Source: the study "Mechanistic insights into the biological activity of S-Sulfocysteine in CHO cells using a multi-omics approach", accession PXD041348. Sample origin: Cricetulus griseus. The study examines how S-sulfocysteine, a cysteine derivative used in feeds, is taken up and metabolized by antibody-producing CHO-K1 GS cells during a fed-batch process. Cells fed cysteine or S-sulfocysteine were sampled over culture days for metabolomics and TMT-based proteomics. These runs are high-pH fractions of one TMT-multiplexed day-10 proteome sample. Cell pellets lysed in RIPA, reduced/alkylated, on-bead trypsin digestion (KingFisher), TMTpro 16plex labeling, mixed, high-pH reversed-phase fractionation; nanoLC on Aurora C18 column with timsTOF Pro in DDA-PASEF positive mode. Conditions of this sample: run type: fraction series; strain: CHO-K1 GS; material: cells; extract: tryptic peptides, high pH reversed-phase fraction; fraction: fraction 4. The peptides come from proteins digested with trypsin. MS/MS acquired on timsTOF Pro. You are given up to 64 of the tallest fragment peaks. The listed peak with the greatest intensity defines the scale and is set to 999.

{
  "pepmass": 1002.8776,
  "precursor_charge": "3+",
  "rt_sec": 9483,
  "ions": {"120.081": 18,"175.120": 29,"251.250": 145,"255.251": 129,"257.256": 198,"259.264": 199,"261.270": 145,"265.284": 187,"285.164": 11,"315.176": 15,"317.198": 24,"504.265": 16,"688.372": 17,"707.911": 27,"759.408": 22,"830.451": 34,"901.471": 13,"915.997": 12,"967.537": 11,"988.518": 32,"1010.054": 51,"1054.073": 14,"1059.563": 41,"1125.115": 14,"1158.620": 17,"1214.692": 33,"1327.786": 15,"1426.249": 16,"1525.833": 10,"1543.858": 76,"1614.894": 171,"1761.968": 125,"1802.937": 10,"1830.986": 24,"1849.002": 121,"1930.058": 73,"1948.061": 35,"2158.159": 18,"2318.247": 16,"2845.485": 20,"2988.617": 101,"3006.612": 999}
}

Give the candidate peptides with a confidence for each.
(+304.21)-K(+304.21)NFESLSEAFSVASAAAALSQNR
Estimated confidence: 99%

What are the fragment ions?
120.081: imm(F) | 175.120: y1+ | 688.372: y6+ | 707.911: b7++ | 759.408: y7+ | 830.451: y8+ | 915.997: b11-H2O++ | 988.518: y10+ | 1010.054: b13++ | 1059.563: y11+ | 1158.620: y12+ | 1214.692: b5+ | 1327.786: b6+ | 1525.833: b8-H2O+ | 1543.858: b8+ | 1614.894: b9+ | 1761.968: b10+ | 1830.986: b11-H2O+ | 1849.002: b11+ | 1930.058: b12-H2O+ | 1948.061: b12+ | 3006.612: prec+

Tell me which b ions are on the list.
b5, b6, b7, b8, b9, b10, b11, b12 and b13.